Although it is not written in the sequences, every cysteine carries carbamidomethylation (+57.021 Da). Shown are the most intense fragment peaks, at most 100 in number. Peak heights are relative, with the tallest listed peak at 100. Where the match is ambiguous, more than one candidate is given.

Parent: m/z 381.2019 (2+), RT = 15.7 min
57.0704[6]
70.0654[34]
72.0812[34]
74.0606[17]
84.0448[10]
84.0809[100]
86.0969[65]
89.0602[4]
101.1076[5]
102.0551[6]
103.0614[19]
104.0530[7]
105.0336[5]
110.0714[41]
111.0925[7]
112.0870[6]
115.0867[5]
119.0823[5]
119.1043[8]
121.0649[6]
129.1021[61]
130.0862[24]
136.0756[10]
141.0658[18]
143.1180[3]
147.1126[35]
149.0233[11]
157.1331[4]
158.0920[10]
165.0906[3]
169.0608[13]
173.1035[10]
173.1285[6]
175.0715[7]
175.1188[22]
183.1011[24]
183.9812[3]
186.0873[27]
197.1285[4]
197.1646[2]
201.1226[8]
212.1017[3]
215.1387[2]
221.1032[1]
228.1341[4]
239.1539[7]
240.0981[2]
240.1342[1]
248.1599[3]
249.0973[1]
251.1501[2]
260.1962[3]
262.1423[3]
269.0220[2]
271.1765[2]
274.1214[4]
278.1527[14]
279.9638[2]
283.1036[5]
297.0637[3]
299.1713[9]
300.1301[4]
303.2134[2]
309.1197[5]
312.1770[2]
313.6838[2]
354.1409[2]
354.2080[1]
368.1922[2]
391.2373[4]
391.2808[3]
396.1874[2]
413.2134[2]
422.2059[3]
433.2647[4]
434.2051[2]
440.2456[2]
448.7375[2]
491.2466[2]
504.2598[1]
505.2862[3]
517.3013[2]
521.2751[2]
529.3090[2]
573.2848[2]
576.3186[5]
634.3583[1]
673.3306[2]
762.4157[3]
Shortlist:
1. ANANLMK [99%]
Monoisotopic mass: 760.3902 Da | Precursor error: -1.2 ppm | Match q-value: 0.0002 | Observed mass: 760.389 Da | Residues whose order the peaks leave open: A1-N2
Ion assignments: [(84.08, "imm K-NH3"), (86.10, "imm L/I"), (101.11, "imm K"), (104.05, "imm M"), (129.10, "y1-H2O"), (130.09, "y1-NH3"), (147.11, "y1"), (158.09, "a2"), (169.06, "b2-NH3"), (186.09, "b2"), (240.10, "b3-NH3"), (278.15, "y2"), (299.17, "int ANL"), (300.13, "int NAN"), (354.14, "b4-NH3"), (391.24, "y3"), (413.21, "int NANL"), (505.29, "y4"), (576.32, "y5"), (673.33, "y6-NH3")]

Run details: Organism(s): Schistosoma mansoni. Protease for the digest: trypsin.